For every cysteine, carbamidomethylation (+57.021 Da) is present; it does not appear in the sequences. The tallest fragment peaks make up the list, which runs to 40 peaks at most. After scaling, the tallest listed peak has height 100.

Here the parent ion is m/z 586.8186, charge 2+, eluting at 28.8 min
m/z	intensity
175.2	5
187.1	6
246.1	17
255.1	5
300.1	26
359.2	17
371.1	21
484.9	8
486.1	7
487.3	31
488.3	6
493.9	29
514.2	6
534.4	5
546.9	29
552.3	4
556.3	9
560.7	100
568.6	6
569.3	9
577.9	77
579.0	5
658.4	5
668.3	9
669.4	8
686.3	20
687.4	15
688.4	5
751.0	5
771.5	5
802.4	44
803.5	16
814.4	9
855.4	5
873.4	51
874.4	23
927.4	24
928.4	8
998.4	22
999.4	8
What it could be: {"DALADTVQLAR": 0.99}
PTMs: none | Molecular formula: C49H85N15O18 | Calculated monoisotopic mass: 1171.6197 Da | Cleavages seen: 8 of 10 | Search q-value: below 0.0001 | Organism: Eubacterium limosum | Observed mass: 1171.623 Da
Peak annotations: 577.9 [parent-18(2+)], 873.4 [y8], 802.4 [y7], 487.3 [y4], 493.9 [y9(2+)], 300.1 [b3], 927.4 [b9], 874.4 [y8 13C], 998.4 [b10], 371.1 [b4], 686.3 [b7], 359.2 [y3], 246.1 [y2], 803.5 [y7 13C], 687.4 [y6], 668.3 [b7-18], 814.4 [b8], 569.3 [y5-17], 928.4 [b9 13C], 484.9 [y9-18(2+)], 999.4 [b10 13C], 486.1 [b5], 488.3 [y4 13C], 187.1 [b2], 688.4 [y6 13C], 658.4 [a7], 175.2 [y1], 855.4 [y8-18]

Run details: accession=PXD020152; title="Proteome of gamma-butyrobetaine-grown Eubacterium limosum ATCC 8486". Organism(s): Eubacterium limosum. Sample details: strain: ATCC 8486; genome: CP019962.1; material: cells; treatment: gamma-butyrobetaine as growth substrate; dose: 50 mM; medium: defined anaerobic low salt medium. Protein digestion was performed with trypsin. Acquisition instrument: Orbitrap Fusion. Low-resolution MS/MS; allow 0.5 m/z on fragment masses.